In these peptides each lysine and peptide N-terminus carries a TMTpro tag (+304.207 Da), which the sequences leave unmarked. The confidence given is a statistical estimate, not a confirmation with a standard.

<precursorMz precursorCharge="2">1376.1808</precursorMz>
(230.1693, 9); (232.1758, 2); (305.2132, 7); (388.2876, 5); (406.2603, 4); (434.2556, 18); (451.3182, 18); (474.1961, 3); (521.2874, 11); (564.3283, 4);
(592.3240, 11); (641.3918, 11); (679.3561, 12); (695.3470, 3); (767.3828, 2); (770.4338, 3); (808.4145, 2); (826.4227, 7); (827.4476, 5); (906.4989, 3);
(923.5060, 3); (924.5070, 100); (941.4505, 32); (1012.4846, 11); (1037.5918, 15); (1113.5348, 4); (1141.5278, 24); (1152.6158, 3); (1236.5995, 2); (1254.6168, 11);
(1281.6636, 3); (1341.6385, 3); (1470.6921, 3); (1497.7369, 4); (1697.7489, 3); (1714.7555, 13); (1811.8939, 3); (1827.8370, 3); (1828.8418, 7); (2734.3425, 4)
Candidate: ESASFDAEISEEDIPGEW(kyn)K
Match probability: 0.90
Elemental formula: C108[13C]14H185N23[15N]4O44
Share of listed intensity explained: 91%
Cleavages seen: 18 of 18
From protein: Titin (Ttn, A2ASS6)
Taxon: Mus musculus
Stretches of unproven order: none
Fragment ions:
mz,ion
451.3182,y_1
641.3918,y_2
770.4338,y_3
827.4476,y_4
924.5070,y_5
1037.5918,y_6
1152.6158,y_7
1281.6636,y_8
1497.7369,y_10
434.2556,b_1
521.2874,b_2
592.3240,b_3
679.3561,b_4
826.4227,b_5
941.4505,b_6
1012.4846,b_7
1141.5278,b_8
1254.6168,b_9
1341.6385,b_10
1470.6921,b_11
1714.7555,b_13
1827.8370,b_14
906.4989,y_5-H2O
808.4145,b_5-H2O
1236.5995,b_9-H2O
406.2603,a_1
564.3283,a_3
1113.5348,a_8
474.1961,internal PGEW(kyn)
305.2132,whole tag
1828.8418,b_14 isotope

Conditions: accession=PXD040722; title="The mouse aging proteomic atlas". Species: Mus musculus. The digesting enzyme was trypsin. What were the spectra measured on? Orbitrap Fusion Lumos.